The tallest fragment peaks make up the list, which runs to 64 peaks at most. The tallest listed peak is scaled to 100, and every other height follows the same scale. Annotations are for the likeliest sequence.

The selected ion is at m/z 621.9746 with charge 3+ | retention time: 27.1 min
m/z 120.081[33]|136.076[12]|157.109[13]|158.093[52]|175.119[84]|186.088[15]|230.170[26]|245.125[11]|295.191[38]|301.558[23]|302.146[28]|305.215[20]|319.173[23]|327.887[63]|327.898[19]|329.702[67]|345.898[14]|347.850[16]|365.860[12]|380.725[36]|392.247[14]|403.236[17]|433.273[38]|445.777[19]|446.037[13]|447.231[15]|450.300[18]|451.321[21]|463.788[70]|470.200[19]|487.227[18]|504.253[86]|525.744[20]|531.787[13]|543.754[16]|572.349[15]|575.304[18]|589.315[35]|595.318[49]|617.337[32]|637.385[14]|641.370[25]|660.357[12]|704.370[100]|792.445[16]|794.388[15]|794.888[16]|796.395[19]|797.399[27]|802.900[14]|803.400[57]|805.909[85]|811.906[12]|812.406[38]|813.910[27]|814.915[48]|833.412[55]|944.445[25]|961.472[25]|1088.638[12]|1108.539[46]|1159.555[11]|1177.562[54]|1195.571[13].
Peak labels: y1+ +R at 175.119, y3+ +GS at 319.173, y4+ +Q at 447.231, y5+ +G at 504.253, y6+ +L at 617.337, y7+ +S at 704.370, y8+ +E at 833.412, y9+ +Q at 961.472, y10+ +F at 1108.539, b1+ +[TMTpro]-Q at 433.273, b2++ +R at 295.191, y1-H2O+ at 157.109, y1-NH3+ at 158.093, y2-NH3+ at 245.125, y3-NH3+ at 302.146, y5-NH3+ at 487.227, y9-NH3+ at 944.445, y11-H3PO4+ at 1177.562, b2-NH3+ at 572.349, b3-H3PO4++ at 329.702, b4-H3PO4++ at 403.236, b6-H3PO4++ at 531.787, b7-H3PO4++ at 575.304, b9-H3PO4++ at 660.357, p-H3PO4+++ at 589.315, internal-GQ at 186.088, immonium F at 120.081, intact tag at 305.215
ID: [TMTpro]-QRS[Phospho]FQESLGQGSR
Reliability: firm, 99%
Alternative assignments: none
Mods: a TMTpro tag on the N-terminus and phosphorylation on S3 | Mass error: +3.2 ppm | Bond coverage: 11 of 12 | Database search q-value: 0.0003 | Organism: Mus musculus | Order taken from the database: G11-S12

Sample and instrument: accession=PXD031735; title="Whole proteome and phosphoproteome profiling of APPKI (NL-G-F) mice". Sample source (organism): Mus musculus. Sample details: material: brain. Proteolysis: trypsin. Note that the data were acquired on Q Exactive HF with HCD fragmentation.